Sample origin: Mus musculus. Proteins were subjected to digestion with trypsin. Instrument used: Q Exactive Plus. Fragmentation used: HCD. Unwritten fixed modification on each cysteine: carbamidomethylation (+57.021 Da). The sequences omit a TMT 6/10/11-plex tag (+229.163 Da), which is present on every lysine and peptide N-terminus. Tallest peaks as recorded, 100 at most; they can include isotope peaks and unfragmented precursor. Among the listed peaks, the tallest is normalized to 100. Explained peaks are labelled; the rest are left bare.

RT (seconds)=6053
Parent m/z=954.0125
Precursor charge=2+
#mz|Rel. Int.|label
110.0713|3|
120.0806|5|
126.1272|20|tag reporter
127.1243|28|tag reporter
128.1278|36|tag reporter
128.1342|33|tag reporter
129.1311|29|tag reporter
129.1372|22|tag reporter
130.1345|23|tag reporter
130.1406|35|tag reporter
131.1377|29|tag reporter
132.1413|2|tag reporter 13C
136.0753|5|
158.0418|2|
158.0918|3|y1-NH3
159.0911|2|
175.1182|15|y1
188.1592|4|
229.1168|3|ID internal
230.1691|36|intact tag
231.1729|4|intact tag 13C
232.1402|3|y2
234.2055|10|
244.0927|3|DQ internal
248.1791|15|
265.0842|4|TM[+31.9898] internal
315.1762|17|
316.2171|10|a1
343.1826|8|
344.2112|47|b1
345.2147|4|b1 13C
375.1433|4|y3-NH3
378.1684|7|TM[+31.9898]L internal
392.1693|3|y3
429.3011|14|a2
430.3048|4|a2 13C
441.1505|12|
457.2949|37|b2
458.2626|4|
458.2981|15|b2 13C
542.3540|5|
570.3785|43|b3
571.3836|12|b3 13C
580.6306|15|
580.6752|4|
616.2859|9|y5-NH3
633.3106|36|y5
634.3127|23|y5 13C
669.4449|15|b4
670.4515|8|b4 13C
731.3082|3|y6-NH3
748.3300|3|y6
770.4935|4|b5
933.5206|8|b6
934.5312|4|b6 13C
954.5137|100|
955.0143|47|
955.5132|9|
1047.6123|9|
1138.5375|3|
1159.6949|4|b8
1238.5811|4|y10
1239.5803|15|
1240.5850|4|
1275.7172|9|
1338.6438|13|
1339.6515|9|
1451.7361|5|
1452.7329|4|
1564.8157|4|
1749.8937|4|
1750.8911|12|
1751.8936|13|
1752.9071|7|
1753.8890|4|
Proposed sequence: NLLVTM[+31.9898]LIDQLCGR
ID confidence: 0.90
Monoisotopic mass: 1906.0219 Da
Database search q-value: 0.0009
Protein: Acetyl-CoA carboxylase 1 (Acaca, Q5SWU9)
Position in protein: 1037-1050
Measured neutral mass: 1906.010 Da